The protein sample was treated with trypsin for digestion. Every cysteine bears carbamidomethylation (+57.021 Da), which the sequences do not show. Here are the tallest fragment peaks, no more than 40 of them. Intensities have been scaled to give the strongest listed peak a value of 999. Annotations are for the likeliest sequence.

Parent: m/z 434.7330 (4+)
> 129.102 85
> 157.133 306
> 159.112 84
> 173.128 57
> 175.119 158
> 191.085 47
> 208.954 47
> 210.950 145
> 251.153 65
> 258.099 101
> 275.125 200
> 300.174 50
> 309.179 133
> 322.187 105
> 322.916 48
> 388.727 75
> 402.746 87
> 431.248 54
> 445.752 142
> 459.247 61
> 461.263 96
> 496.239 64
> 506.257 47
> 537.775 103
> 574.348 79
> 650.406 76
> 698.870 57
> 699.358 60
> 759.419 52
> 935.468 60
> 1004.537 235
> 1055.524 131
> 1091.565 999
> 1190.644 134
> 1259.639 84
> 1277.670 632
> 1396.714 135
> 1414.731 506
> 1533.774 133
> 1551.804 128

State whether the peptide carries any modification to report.
No, none to report.

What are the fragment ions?
175.119	y1
388.727	y6++
445.752	y7++
1004.537	y8
1091.565	y9
1190.644	y10
1277.670	y11
1414.731	y12
1551.804	y13
322.187	b3
459.247	b4
461.263	y3-NH3
574.348	y4-NH3
759.419	y6-NH3
537.775	y9-NH3++
1396.714	y12-H2O
698.870	y12-H2O++
699.358	y12-NH3++
1533.774	y13-H2O
157.133	a2
431.248	a4
275.125	int HH

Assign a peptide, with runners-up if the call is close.
1) ALHHSVSNNGQIFRR	0.99